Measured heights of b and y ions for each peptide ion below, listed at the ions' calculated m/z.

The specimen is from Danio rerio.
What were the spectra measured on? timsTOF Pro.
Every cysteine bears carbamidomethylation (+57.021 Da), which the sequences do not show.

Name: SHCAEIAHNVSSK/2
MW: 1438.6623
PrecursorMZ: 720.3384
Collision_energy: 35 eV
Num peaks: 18
225.098 89 b2
321.177 96 y3
385.129 79 b3
420.245 100 y4
456.166 71 b4
534.288 75 y5
585.209 86 b5
671.347 69 y6
698.293 69 b6
742.384 31 y7
769.330 28 b7
855.468 28 y8
906.389 28 b8
984.511 68 y9
1055.548 56 y10
1119.500 47 b10
1206.532 35 b11
1215.579 50 y11

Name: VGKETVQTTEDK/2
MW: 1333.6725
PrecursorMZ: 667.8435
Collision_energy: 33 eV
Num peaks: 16
262.140 8 y2
285.192 70 b3
391.182 43 y3
414.235 100 b4
492.230 53 y4
515.282 87 b5
593.278 40 y5
614.351 36 b6
721.336 46 y6
742.409 43 b7
820.405 45 y7
843.457 22 b8
921.452 50 y8
1050.495 56 y9
1073.547 10 b10
1188.574 21 b11

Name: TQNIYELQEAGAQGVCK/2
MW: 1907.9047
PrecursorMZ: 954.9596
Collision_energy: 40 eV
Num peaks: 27
230.114 10 b2
307.143 31 y2
344.156 100 b3
406.212 10 y3
457.241 47 b4
463.233 44 y4
591.292 29 y5
620.304 42 b5
662.329 29 y6
719.350 78 y7
749.346 32 b6
790.388 44 y8
862.430 36 b7
919.430 87 y9
990.489 21 b8
1047.489 72 y10
1119.532 19 b9
1160.573 40 y11
1190.569 15 b10
1247.590 8 b11
1289.615 21 y12
1318.627 5 b12
1446.686 4 b13
1452.679 19 y13
1565.763 4 y14
1602.776 5 b15
1679.806 4 y15

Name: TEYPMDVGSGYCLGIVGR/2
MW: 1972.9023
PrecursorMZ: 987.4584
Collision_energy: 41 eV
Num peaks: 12
331.209 34 y3
394.161 60 b3
622.254 58 b5
737.281 34 b6
774.429 75 y7
836.349 87 b7
893.371 54 b8
937.492 15 y8
980.403 100 b9
994.514 28 y9
1081.546 15 y10
1138.567 61 y11

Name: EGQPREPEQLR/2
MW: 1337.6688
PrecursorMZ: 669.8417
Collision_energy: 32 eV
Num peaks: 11
288.203 45 y2
416.262 22 y3
545.304 96 y4
568.284 47 b5
642.357 100 y5
697.326 57 b6
771.400 61 y6
923.422 47 b8
927.501 57 y7
1051.480 27 b9
1164.564 18 b10

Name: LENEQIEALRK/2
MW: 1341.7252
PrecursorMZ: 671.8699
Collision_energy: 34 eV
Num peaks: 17
243.134 21 b2
303.214 43 y2
357.177 30 b3
416.298 22 y3
486.219 24 b4
487.335 93 y4
614.278 55 b5
616.378 98 y5
727.362 4 b6
729.462 100 y6
856.405 9 b7
857.520 79 y7
927.442 9 b8
986.563 20 y8
1100.606 17 y9
1196.627 12 b10
1229.648 5 y10

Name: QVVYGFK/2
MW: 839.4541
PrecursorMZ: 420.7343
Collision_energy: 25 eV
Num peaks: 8
294.181 49 y2
327.203 12 b3
351.203 64 y3
514.266 100 y4
547.287 16 b5
613.334 88 y5
694.356 30 b6
712.403 13 y6

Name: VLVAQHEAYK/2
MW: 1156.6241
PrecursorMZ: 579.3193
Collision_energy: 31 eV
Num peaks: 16
213.160 42 b2
310.176 56 y2
312.228 58 b3
381.213 26 y3
383.265 15 b4
510.256 46 y4
511.324 37 b5
647.315 100 y5
648.383 30 b6
775.373 38 y6
777.425 14 b7
846.410 82 y7
848.462 12 b8
945.479 27 y8
1011.526 12 b9
1058.563 19 y9

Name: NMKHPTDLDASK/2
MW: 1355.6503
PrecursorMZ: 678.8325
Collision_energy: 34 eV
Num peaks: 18
234.145 73 y2
246.091 53 b2
305.182 65 y3
374.186 95 b3
420.209 59 y4
511.245 89 b4
533.293 46 y5
608.297 21 b5
648.320 39 y6
709.345 52 b6
749.368 31 y7
824.372 27 b7
846.420 100 y8
983.479 40 y9
1052.483 11 b9
1111.574 14 y10
1123.520 35 b10
1210.552 32 b11

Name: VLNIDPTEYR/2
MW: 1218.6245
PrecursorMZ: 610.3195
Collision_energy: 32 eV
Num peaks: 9
327.203 23 b3
338.182 40 y2
467.225 16 y3
555.314 21 b5
568.273 26 y4
665.325 100 y5
780.352 48 y6
893.436 26 y7
1007.479 61 y8

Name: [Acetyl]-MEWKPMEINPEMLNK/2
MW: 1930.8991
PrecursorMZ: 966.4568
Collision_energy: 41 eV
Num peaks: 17
261.156 58 y2
303.101 31 b2
374.240 32 y3
489.180 100 b3
505.280 31 y4
617.275 29 b4
714.328 35 b5
731.376 65 y6
845.368 40 b6
845.419 62 y7
958.503 11 y8
974.411 24 b7
1087.495 42 b8
1087.545 11 y9
1201.538 32 b9
1218.586 28 y10
1315.638 21 y11

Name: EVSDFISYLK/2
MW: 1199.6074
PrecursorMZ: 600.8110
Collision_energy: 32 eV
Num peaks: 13
229.118 28 b2
260.197 35 y2
316.150 38 b3
423.260 8 y3
431.177 33 b4
510.292 95 y4
623.376 93 y5
691.330 8 b6
770.445 68 y6
778.362 8 b7
885.472 45 y7
972.504 100 y8
1071.572 27 y9